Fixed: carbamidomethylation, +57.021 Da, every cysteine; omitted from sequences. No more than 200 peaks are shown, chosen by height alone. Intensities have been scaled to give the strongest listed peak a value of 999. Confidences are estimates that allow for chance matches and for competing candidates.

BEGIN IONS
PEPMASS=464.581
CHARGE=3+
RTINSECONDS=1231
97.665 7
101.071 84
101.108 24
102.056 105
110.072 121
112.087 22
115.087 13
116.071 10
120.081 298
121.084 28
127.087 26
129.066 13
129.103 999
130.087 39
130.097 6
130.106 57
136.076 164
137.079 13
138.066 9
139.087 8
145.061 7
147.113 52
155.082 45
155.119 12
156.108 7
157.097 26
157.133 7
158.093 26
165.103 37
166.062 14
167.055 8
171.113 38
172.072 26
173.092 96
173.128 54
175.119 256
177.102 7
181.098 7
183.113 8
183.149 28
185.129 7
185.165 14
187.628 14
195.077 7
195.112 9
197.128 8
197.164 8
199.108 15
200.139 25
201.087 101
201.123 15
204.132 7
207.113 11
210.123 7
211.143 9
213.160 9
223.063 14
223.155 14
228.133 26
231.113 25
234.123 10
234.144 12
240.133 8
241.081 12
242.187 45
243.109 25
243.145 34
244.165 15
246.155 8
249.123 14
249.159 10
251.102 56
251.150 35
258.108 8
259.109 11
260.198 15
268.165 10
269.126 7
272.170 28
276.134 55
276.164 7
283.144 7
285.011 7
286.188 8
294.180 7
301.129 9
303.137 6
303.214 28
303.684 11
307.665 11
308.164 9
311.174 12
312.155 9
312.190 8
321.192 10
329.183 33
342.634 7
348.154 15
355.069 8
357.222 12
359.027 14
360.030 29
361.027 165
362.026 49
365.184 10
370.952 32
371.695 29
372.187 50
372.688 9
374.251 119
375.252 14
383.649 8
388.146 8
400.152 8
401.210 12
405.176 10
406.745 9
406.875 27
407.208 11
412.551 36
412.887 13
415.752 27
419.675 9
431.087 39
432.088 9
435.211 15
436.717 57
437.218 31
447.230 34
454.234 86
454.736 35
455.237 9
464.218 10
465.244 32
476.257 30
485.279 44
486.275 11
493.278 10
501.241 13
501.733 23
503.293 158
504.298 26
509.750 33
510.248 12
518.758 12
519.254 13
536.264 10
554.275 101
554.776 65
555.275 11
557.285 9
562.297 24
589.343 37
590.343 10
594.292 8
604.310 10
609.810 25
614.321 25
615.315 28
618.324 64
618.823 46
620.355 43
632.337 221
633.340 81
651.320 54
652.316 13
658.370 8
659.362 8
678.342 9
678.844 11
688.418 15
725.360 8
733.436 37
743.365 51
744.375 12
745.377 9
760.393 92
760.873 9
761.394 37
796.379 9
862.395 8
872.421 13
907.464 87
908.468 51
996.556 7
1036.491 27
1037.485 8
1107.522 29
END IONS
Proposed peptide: (+43.01)-LKAEFQEEAKR, probability 0.99
Mods: carbamylation on the N-terminus
Bonds covered: 10 of 10
Source protein: Desmoplakin (DSP, P15924)
Species: Homo sapiens
Precursor neutral mass: 1390.721 Da
Residues whose order the peaks leave open: none
Annotation:
* 175.12 = y1 +R
* 303.21 = y2 +K
* 374.25 = y3 +A
* 187.63 = y3^2
* 503.29 = y4 +E
* 907.46 = y7 +FQE
* 454.23 = y7^2
* 1036.49 = y8 +E
* 518.76 = y8^2
* 1107.52 = y9 +A
* 554.28 = y9^2
* 618.32 = y10^2 +K
* 412.55 = y10^3
* 157.10 = b1 +(+43.01)-L
* 485.28 = b4 +KAE
* 632.34 = b5 +F
* 760.39 = b6 +Q
* 509.75 = b8^2 +EE
* 158.09 = y1-17
* 286.19 = y2-17
* 357.22 = y3-17
* 486.28 = y4-17
* 243.15 = y4-18^2
* 609.81 = y10-17^2
* 268.17 = b2-17
* 614.32 = b5-18
* 615.32 = b5-17
* 307.67 = b5-18^2
* 743.37 = b6-17
* 371.70 = b6-18^2
* 372.19 = b6-17^2
* 872.42 = b7-17
* 436.72 = b7-17^2
* 501.24 = b8-17^2
* 536.26 = b9-18^2
* 129.10 = a1
* 173.09 = internal AE-28
* 200.14 = internal KA
* 201.09 = internal AE
* 258.11 = internal QE
* 276.13 = internal FQ
* 311.17 = internal KAE-18
* 329.18 = internal KAE
* 348.15 = internal AEF
* 405.18 = internal EFQ
* 101.07 = immonium Q
* 101.11 = immonium K
* 102.06 = immonium E
* 112.09 = immonium R-17
* 120.08 = immonium F
* 121.08 = immonium F M+1
* 130.11 = a1 M+1
* 308.16 = b5-18^2 M+1
* 372.69 = b6-17^2 M+1
* 375.25 = y3 M+1
* 412.89 = y10^3 M+1
* 437.22 = b7-17^2 M+1
* 454.74 = y7^2 M+1
* 455.24 = y7^2 M+2
* 504.30 = y4 M+1
* 510.25 = b8^2 M+1
* 554.78 = y9^2 M+1
* 555.28 = y9^2 M+2
* 618.82 = y10^2 M+1
* 633.34 = b5 M+1
* 744.38 = b6-17 M+1
* 745.38 = b6-17 M+2
* 761.39 = b6 M+1
* 908.47 = y7 M+1
* 1037.49 = y8 M+1

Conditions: The biological source of the sample is Homo sapiens. The sample: material: lung tissue; clinical group: lung squamous cell carcinoma tumor; method: label-free LC-MS/MS, Q Exactive, basic reversed-phase fractionation; fraction: bRPLC fraction 02. Cleavage enzyme: trypsin. Ion dissociation was performed by HCD.